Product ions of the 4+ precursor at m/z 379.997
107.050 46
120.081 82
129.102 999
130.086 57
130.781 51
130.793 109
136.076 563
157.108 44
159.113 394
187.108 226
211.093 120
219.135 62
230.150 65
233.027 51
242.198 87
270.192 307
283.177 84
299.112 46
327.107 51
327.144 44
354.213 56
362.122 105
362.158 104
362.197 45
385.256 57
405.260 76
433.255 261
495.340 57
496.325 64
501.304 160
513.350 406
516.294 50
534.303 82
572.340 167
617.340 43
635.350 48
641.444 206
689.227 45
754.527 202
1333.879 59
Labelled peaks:
  129.102 y1-H2O
  130.086 y1-NH3
  136.076 immonium Y
  230.150 internal TK
  242.198 a2
  270.192 b2
  405.260 a3
  433.255 b3
  495.340 y4-H2O
  496.325 y4-NH3
  513.350 y4
  516.294 b4-H2O
  534.303 b4
  617.340 b5-H2O
  635.350 b5
  641.444 y5
  754.527 y6
First choice: RIYTTKIKPRLK
Match confidence: confident
PTMs: none
Elemental formula: C70H125N21O16
Monoisotopic mass: 1515.9613 Da
Matched intensity: 62%
Backbone bonds with an ion: 7 of 11
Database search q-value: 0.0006
Precursor neutral mass: 1515.959 Da

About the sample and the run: Organism of origin: Homo sapiens. Conditions of this sample: material: leukemic blasts; clinical group: acute myeloid leukemia; extract: MHC class I peptides. Prep note: protease digestion skipped. Note that the instrument was Q Exactive HF.